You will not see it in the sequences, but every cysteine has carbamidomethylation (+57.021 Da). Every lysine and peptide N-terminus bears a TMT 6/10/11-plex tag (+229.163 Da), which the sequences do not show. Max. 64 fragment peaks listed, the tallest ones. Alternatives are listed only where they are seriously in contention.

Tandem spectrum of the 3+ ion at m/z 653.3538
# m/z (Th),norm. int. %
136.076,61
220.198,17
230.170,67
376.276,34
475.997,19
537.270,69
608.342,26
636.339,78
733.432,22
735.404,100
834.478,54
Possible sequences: {"FCVVVYPMEEVK": "99%"}
Elemental formula: C85[13C]8H146N16[15N]2O23S2 | Calculated mass: 1957.0459 Da | Error: -3.2 ppm | Matched intensity: 93% | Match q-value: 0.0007 | From protein: Large neutral amino acids transporter small subunit 2 (slc7a8a, E7EXU6) | Protein positions: 489-500 | Stretches of unproven order: F1-C2, Y6-M8, E9-V11
Ions assigned: 376.276 y1; 733.432 y4; 537.270 b2; 636.339 b3; 735.404 b4; 834.478 b5; 608.342 a3; 136.076 immonium Y; 230.170 intact tag

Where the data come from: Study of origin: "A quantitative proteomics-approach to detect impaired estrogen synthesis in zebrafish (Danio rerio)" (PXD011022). In terms of species, the sample is from Danio rerio. Conditions of this sample: material: liver; time: 21 days exposure. Proteolytic enzyme: trypsin. What were the spectra measured on? Q Exactive.